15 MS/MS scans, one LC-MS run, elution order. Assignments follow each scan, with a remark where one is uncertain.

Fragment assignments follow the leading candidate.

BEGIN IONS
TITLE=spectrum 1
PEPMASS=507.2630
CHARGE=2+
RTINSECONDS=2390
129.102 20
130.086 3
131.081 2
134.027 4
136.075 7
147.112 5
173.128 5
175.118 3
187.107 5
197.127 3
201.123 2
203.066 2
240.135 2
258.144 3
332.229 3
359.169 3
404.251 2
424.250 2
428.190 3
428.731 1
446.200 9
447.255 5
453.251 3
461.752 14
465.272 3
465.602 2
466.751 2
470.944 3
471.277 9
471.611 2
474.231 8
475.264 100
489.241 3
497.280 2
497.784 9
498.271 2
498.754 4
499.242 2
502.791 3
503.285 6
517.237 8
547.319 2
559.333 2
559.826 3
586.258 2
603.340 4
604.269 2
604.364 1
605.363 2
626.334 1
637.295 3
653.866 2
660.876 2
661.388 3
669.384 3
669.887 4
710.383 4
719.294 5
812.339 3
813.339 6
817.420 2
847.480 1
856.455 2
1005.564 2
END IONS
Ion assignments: y1 +R = 175.118 | y5 = 547.319 | y6 +Y = 710.383 | precursor-CH4SO²⁺ = 475.264 | precursor-NH3²⁺ = 498.754 | imm Y = 136.075
Putative peptide: M[Oxidation]RYTITGR
How sure: 0.50
Also possible: another sequence or form (confidence 0.50)

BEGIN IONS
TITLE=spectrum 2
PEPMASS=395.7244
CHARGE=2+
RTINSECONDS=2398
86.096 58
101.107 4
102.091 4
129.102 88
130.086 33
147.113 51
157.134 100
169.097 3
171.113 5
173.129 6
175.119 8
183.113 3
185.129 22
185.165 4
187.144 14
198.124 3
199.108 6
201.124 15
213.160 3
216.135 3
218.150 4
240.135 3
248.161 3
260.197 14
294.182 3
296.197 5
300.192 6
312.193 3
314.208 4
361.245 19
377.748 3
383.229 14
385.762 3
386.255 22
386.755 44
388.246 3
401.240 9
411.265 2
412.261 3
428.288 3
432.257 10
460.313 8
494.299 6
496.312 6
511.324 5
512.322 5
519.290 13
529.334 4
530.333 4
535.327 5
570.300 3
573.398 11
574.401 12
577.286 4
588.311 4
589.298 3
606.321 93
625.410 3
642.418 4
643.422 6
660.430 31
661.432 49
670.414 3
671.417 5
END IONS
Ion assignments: y1 +R = 175.119 | y4 +GSL = 432.257 | y5 +S = 519.290 | y6 +S = 606.321 | b2 +AI = 185.129 | y6-H2O = 588.311 | y6-NH3 = 589.298 | a2 = 157.134 | imm L/I = 86.096
Putative peptide: AISSGSLR
How sure: 0.65
Also possible: another sequence or form (confidence 0.35)
Probably co-isolated: KSLVTIK, charge 2, m/z 394.77; its peaks: y1 = 147.113 | b2 = 216.135 | y2 = 260.197 | y3 = 361.245 | b4 = 428.288 | y4 = 460.313 | b5 = 529.334 | y5 = 573.398 | b6 = 642.418 | y6 = 660.430

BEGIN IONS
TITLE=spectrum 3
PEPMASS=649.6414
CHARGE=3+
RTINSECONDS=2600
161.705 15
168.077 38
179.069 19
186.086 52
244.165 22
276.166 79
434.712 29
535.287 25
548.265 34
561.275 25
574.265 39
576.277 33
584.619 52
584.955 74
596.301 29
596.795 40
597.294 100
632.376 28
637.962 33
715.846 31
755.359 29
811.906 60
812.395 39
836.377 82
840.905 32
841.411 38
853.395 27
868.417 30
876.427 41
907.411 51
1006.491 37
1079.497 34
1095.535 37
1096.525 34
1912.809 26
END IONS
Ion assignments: -
Putative peptide: none found

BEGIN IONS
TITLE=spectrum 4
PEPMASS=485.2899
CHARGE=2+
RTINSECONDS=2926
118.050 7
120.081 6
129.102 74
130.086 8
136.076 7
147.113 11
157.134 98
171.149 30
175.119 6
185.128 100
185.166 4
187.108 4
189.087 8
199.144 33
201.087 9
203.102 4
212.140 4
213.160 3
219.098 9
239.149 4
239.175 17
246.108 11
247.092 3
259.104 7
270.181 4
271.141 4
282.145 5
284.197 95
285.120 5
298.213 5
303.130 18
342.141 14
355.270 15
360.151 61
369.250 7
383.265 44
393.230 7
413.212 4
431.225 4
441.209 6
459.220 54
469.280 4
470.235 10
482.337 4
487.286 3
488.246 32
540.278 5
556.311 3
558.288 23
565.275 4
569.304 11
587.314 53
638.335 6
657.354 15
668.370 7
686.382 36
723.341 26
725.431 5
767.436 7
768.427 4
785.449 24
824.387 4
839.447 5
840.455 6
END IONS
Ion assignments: y1 +K = 147.113 | y7 = 587.314 | y8 +V = 686.382 | b3 +VAI = 284.197 | b4 +V = 383.265 | y1-H2O = 129.102 | y1-NH3 = 130.086 | y2-NH3 = 187.108 | y7-H2O = 569.304 | y8-H2O = 668.370 | a4 = 355.270 | internal IVG = 270.181
Putative peptide: VAIVGPTGAGK
How sure: 0.40
Also possible: another sequence or form (confidence 0.60)

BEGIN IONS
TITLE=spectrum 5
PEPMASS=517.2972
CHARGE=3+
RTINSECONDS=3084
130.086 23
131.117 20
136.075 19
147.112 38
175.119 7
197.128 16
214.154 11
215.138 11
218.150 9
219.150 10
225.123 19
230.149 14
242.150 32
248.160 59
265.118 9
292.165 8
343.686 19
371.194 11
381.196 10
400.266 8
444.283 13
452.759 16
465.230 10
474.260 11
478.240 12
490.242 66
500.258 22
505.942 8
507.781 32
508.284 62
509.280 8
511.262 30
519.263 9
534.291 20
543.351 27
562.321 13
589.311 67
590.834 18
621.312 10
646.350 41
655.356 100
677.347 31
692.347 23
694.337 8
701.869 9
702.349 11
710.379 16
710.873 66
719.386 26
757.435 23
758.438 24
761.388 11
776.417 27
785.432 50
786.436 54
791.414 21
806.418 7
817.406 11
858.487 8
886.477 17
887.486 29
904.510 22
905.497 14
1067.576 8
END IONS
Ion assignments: -
Putative peptide: no peptide assigned
A peptide near this m/z would explain some peaks: LQELYKVDESKAK, charge 3, m/z 517.62; its peaks: y1 = 147.112 | y2 = 218.150 | b2 = 242.150 | b3 = 371.194 | y5 = 562.321 | y6 = 677.347 | y7 = 776.417 | y8 = 904.510 | y9 = 1067.576

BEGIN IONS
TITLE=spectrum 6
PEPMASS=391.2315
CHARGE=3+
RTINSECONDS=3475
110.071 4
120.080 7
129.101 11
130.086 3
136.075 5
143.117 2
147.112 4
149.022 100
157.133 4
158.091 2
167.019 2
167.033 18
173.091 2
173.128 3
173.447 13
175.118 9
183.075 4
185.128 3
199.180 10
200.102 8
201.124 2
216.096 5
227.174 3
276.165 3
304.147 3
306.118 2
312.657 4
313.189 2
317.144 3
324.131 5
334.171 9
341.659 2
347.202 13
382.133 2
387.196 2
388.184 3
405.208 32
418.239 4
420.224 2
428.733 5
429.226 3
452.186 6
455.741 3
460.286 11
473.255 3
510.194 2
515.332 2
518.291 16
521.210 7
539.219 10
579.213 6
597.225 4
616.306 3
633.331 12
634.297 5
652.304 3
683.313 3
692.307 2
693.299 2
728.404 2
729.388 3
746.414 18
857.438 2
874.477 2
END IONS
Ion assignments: -
Putative peptide: unidentified

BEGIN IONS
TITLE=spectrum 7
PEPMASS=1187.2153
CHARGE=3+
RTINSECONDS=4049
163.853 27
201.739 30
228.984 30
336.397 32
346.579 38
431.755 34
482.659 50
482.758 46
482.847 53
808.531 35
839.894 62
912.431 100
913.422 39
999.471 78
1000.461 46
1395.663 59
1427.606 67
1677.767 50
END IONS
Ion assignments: y8 = 912.431 | y9 +S = 999.471 | y13 = 1395.663 | y16 +PAN = 1677.767
Putative peptide: TGGEAEADKPAGSAANPEAASPANPEAVSPSPEEPEK
How sure: 0.60
Also possible: another sequence or form (confidence 0.40)

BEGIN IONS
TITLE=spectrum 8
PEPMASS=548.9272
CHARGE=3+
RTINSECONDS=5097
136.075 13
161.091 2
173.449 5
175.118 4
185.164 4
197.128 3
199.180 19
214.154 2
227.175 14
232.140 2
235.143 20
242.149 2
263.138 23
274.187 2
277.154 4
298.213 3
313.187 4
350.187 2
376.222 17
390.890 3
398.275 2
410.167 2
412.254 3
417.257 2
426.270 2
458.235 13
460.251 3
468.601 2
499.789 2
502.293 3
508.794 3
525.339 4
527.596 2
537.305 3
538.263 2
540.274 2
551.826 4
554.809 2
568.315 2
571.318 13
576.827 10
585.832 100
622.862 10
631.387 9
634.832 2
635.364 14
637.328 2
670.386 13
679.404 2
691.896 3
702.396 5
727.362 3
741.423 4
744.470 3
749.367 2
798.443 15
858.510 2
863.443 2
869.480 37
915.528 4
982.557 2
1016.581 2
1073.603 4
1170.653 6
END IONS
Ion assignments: y1 +R = 175.118 | y2 +V = 274.187 | y4 +GE = 460.251 | y10²⁺ = 634.832 | y12²⁺ +DN = 749.367 | y5-NH3 = 571.318 | precursor-CH4SO³⁺ = 527.596 | imm Y = 136.075
Putative peptide: M[Oxidation]DNYQEFLKGEVR
How sure: 0.60
Also possible: another sequence or form (confidence 0.40)
Probably co-isolated: VYLVPGTGNITINKR, charge 3, m/z 548.99; its peaks: b2 = 263.138 | b3 = 376.222 | y3 = 417.257 | y5 = 631.387 | y6 = 744.470 | y7 = 858.510 | y9 = 1016.581 | y10 = 1073.603 | y11 = 1170.653

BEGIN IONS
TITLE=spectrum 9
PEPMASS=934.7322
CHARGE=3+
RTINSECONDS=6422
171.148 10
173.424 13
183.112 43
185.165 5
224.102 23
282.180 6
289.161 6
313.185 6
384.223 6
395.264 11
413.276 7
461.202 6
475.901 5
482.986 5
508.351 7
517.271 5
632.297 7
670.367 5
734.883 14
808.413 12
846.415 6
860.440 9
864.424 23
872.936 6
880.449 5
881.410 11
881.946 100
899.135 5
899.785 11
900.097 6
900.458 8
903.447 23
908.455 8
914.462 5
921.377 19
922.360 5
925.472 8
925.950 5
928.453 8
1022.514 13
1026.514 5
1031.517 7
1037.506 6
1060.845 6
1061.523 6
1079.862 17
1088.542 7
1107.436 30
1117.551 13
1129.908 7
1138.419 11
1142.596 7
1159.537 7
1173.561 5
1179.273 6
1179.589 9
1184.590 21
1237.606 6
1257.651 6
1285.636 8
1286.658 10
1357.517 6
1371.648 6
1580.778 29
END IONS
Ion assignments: -
Putative peptide: none found

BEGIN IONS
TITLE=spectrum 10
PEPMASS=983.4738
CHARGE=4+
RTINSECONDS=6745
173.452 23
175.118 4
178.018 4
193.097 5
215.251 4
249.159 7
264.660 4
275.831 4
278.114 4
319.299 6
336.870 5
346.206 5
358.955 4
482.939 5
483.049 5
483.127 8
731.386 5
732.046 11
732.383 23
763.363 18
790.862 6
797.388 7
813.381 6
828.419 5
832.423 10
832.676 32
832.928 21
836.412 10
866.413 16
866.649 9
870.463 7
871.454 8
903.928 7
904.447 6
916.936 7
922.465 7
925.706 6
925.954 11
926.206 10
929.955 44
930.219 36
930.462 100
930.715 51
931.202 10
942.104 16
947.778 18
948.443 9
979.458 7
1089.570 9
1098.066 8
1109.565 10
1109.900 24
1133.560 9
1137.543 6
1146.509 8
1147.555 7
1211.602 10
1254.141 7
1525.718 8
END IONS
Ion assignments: -
Putative peptide: unassigned

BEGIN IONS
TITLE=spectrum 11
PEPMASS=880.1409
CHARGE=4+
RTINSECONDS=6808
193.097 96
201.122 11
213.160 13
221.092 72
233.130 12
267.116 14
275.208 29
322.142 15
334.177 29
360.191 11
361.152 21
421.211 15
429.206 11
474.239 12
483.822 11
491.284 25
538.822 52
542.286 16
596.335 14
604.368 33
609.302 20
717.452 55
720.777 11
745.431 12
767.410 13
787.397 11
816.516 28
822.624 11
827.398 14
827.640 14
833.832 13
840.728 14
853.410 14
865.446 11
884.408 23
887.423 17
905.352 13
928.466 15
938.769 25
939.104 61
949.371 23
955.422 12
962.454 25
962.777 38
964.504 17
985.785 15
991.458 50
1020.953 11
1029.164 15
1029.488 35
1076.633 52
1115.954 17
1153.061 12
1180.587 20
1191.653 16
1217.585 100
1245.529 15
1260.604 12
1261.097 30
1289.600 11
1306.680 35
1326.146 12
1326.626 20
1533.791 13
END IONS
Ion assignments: -
Putative peptide: no confident match

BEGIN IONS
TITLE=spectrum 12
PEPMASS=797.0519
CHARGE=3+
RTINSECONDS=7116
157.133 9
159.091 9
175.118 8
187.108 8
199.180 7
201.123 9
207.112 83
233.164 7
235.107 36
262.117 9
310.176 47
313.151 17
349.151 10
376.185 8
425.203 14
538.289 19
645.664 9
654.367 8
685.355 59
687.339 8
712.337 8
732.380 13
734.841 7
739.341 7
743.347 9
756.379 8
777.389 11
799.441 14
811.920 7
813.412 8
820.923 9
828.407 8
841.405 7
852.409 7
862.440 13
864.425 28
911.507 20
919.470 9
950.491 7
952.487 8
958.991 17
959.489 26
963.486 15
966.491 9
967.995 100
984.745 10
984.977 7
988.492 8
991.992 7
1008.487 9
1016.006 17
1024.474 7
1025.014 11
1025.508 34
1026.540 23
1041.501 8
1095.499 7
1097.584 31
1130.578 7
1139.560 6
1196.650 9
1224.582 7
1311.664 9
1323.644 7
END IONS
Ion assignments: -
Putative peptide: unknown

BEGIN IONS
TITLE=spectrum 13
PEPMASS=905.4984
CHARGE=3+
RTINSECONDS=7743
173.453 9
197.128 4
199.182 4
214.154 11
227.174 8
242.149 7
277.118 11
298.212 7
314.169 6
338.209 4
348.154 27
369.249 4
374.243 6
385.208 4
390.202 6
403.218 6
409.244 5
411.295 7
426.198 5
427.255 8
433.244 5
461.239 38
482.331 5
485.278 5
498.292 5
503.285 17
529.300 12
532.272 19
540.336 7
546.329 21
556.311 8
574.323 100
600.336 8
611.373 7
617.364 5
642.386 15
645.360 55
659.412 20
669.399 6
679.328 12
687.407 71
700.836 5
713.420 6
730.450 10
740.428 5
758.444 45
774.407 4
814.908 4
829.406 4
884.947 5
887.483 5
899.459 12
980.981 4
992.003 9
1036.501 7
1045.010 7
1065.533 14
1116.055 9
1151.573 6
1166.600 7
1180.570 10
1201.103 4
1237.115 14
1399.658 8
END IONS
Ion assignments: -
Putative peptide: unassigned

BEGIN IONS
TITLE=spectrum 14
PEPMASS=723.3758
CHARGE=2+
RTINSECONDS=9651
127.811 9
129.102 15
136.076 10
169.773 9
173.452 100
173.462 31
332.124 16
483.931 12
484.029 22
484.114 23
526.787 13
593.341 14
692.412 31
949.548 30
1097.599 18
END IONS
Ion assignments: y5 = 593.341 | y6 +V = 692.412 | y9 +SGL = 949.548 | b3-H2O = 332.124
Putative peptide: DSFFSGLVTAFVR
How sure: 0.90
Calculated monoisotopic mass: 1444.7351 Da

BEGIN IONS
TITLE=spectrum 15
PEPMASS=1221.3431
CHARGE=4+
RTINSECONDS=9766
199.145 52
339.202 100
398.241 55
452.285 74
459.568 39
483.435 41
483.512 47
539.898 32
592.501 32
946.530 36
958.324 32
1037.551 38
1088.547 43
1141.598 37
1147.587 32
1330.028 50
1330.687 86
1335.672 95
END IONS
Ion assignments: -
Putative peptide: unidentified

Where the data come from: Sample details: material: cell lysate; treatment: vehicle (DMSO); time: 4 h. Proteins were digested with trypsin. Spectra from Orbitrap Fusion.